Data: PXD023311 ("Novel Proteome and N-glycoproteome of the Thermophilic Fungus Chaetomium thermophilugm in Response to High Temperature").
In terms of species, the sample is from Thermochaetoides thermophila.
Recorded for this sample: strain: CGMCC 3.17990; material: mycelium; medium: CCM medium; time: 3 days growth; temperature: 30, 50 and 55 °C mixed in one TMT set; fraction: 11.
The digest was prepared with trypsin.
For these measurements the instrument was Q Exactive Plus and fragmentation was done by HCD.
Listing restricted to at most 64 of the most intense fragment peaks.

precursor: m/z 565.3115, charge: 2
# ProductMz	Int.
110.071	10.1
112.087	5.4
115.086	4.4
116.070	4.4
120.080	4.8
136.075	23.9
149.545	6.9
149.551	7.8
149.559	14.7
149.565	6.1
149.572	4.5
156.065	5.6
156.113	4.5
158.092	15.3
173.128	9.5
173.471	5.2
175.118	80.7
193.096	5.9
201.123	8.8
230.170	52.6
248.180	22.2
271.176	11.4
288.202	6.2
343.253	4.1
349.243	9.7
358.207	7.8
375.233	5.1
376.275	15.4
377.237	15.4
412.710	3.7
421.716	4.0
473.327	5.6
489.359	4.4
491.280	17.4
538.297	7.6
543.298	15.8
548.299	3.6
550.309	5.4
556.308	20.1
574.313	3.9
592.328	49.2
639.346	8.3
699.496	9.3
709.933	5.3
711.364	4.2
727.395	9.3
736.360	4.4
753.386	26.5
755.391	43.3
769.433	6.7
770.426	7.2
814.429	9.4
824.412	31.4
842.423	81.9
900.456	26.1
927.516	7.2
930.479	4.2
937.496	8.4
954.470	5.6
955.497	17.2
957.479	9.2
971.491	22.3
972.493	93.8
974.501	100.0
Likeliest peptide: (+229.16)-FNTYSIR
Confidence in the match: firm, 99%
Could also be: nothing close
Cleavages seen: 6 of 6
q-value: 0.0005
From protein: Putative FAD binding protein (CTHT_0046740, G0S9Q6)
Residues: 72-78
Neutral mass: 1128.608 Da
Order taken from the database: none
Assigned peaks:
842.423,b(5)
175.118,y(1)
230.170,whole tag
592.328,b(3)
755.391,b(4)
824.412,b(5)-18
753.386,y(6)
136.075,Y immonium
556.308,p-18^2
491.280,b(2)
955.497,b(6)
377.237,b(1)
158.092,y(1)-17
271.176,y(2)-17
349.243,a(1)
173.128,internal SI-28
814.429,a(5)
727.395,a(4)
201.123,internal SI
937.496,b(6)-18
639.346,y(5)
358.207,y(3)-17
538.297,y(4)
927.516,a(6)
288.202,y(2)
112.087,R-17 immonium
375.233,y(3)
120.080,F immonium
736.360,y(6)-17
574.313,b(3)-18